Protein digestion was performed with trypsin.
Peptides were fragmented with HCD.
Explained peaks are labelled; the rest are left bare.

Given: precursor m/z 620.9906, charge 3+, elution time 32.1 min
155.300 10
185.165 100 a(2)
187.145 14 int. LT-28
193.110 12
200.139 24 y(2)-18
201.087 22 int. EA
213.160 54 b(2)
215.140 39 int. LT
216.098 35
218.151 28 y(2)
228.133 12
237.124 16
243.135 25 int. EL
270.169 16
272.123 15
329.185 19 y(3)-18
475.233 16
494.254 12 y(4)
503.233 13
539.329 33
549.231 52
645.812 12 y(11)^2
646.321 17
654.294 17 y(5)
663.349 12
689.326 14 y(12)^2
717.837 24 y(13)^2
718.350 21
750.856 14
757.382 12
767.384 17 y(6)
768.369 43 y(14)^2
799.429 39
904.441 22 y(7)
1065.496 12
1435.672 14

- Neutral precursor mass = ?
  The neutral mass is 1859.950 Da, from (m/z − 1.00728) × 3.

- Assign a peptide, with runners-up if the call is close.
  VILTGSGSELHLC[Carbamidomethyl]FEAK [very strong]

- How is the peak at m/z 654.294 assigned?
  mz=654.294; ion=y(5); description=the last 5 residues (CFEAK), charge 1+

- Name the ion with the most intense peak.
  Peak at m/z 185.165, assigned a(2): the first 2 residues (VI), charge 1+, minus CO.

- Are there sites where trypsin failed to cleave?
  Missed sites: 0.